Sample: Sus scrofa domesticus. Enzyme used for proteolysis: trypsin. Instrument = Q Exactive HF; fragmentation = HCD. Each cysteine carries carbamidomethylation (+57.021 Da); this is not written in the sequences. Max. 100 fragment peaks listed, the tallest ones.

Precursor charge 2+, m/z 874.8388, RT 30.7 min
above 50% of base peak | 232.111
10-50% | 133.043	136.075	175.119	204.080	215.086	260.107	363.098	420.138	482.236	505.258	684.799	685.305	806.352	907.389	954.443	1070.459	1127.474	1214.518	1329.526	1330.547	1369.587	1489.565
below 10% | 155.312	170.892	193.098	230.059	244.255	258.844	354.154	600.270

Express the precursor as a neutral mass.
1747.663 Da; that is (m/z − 1.00728) times 2.

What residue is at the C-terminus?
Arginine, written R.

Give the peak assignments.
y1 +R (175.119), y4 +CAV (505.258), y7 +GED (806.352), y8 +T (907.389), y9 +Y (1070.459), y10 +G (1127.474), y11 +S (1214.518), y12 +D (1329.526), y13 +C (1489.565), b2 +CV (260.107), b3 +C (420.138), a1 (133.043), a2 (232.111), internal-CDS (363.098), Y immonium (136.075)

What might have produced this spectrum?
CVCDSGYTGEDCAVR 0.99